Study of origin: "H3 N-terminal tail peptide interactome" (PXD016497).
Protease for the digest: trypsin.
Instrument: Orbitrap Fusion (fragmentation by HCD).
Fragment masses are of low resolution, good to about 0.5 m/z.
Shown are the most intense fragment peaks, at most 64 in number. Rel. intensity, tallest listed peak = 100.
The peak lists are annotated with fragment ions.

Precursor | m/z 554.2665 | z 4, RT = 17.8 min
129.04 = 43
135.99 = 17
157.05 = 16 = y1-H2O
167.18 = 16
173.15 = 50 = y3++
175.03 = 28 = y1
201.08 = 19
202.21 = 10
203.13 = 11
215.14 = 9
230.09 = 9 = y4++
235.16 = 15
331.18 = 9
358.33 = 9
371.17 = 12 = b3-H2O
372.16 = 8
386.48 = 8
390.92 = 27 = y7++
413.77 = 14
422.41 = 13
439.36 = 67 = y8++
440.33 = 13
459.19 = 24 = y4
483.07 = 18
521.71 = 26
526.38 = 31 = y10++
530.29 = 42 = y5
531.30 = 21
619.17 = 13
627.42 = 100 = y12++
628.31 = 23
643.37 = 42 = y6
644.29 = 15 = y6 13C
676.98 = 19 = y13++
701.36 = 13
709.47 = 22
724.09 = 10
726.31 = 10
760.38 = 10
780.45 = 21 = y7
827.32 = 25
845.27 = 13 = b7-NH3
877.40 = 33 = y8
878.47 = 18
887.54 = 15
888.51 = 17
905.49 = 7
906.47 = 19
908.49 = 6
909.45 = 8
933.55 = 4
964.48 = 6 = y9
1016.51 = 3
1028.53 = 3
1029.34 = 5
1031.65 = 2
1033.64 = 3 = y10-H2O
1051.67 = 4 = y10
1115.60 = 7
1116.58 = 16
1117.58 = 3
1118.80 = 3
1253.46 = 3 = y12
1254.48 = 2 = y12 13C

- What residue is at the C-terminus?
  Arginine, written R.

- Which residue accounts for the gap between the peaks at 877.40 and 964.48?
  For a gap of 87.08, the match is serine (S), with residue mass 87.03.

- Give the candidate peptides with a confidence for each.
  QMEKDETVSDSSPHIANIGR [99%]